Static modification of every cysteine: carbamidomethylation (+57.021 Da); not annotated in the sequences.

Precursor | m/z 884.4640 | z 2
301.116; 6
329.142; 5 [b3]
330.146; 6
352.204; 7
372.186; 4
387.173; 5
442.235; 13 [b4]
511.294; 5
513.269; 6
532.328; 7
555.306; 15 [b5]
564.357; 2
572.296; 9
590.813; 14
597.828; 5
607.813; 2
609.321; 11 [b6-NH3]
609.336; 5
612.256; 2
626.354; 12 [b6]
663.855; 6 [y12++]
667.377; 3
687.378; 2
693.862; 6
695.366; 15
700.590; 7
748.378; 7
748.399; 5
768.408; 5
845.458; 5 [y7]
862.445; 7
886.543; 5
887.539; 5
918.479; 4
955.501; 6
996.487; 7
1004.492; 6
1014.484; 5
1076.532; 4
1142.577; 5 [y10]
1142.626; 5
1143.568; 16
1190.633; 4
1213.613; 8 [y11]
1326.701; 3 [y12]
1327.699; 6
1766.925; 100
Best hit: DNVLLAPEAAQDEVRK
Reliability: high, 90%
Monoisotopic mass: 1766.9163 Da
Mass error: -1.6 ppm
Explained intensity: 21%
Bond coverage: 5 of 15
From protein: Putative aldolase class 2 protein CC_1201 (CC_1201, Q9A8Z4)
Position in protein: 212-227
Organism: Caulobacter vibrioides
Neutral mass: 1766.913 Da

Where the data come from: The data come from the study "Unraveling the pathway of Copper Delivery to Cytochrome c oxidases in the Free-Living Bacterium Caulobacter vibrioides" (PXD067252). Sample species: Caulobacter vibrioides NA1000. Cleaved with trypsin. Spectrometer: timsTOF Pro.